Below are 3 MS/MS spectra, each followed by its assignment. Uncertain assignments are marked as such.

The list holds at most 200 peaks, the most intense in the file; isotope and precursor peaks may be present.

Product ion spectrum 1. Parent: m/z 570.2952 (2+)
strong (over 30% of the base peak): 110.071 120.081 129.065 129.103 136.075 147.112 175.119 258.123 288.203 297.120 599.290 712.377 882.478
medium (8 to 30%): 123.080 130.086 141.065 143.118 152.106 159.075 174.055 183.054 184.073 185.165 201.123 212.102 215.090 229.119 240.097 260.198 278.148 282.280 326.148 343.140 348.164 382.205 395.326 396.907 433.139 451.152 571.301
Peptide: no peptide assigned

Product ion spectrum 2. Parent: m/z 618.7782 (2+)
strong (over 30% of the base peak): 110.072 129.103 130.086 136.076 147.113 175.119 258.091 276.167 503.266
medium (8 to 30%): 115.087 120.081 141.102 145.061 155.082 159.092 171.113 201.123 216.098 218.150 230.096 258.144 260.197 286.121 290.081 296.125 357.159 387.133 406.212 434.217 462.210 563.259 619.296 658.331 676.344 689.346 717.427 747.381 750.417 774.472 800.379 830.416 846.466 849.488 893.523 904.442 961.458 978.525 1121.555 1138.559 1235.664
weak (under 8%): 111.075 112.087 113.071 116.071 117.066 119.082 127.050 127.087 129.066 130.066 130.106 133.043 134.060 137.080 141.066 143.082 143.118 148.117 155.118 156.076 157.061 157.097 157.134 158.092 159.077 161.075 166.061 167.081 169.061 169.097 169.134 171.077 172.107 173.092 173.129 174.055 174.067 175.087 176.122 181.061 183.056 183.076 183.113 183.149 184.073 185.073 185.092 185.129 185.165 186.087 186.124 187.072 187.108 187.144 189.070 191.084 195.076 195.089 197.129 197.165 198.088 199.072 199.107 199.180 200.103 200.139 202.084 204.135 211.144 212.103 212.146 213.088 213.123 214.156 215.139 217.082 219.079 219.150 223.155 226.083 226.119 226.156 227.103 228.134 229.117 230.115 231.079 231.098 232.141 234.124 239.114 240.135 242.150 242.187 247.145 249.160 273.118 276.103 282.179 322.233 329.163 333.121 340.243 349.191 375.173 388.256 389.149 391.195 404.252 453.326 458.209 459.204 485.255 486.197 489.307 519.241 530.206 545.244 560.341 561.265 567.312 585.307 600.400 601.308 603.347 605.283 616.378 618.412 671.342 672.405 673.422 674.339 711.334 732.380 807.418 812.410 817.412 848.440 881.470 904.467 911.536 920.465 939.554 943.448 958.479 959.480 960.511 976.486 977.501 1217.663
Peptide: no peptide assigned

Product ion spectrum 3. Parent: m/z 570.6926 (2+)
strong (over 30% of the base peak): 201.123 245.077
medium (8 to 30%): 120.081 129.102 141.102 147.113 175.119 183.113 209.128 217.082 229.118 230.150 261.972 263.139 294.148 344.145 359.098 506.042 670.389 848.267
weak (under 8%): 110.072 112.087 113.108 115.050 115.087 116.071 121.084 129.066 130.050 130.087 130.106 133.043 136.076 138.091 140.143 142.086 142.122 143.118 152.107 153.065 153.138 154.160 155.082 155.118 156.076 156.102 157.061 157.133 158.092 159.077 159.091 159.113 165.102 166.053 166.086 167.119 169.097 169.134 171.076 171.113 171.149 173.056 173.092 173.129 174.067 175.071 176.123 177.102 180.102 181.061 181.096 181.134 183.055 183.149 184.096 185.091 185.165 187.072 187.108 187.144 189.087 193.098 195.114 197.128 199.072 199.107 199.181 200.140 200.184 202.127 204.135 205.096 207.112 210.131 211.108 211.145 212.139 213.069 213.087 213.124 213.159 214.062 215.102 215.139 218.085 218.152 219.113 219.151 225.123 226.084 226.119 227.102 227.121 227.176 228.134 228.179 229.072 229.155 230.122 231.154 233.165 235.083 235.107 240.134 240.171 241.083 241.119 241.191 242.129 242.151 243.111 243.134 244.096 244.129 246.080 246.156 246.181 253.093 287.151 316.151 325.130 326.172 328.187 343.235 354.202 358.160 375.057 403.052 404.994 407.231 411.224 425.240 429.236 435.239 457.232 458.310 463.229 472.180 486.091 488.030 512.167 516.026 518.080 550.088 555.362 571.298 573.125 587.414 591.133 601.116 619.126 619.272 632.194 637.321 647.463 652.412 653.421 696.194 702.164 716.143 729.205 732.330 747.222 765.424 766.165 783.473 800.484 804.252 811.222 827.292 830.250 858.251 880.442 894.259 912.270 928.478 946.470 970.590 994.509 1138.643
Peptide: none found

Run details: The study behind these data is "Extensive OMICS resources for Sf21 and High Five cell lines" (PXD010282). The study's record names Spodoptera frugiperda and Trichoplusia ni. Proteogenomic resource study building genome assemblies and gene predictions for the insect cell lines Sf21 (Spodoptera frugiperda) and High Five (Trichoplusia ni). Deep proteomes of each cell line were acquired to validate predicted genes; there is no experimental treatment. Digest: trypsin. Charge deconvolution was applied to those fragments whose charge was readable.